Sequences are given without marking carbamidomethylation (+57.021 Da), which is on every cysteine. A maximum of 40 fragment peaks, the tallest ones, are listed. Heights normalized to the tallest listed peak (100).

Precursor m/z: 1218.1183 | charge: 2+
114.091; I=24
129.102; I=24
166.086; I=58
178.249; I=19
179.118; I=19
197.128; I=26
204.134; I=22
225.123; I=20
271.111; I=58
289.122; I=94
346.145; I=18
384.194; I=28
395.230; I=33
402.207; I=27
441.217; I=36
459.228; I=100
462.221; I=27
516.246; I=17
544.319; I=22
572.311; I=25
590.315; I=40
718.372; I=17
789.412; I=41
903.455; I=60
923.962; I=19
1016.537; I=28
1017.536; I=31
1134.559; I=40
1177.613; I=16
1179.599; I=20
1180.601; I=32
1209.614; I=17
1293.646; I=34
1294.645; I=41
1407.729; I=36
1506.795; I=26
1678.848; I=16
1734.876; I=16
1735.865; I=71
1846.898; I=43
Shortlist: none found
Measured neutral mass: 2434.222 Da

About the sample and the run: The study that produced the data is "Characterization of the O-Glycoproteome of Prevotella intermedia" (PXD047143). The sample comes from Prevotella intermedia ATCC 25611 = DSM 20706. Experimental condition: strain: ATCC 25611. Proteins were cut into peptides with trypsin. MS instrument: Orbitrap Fusion Lumos.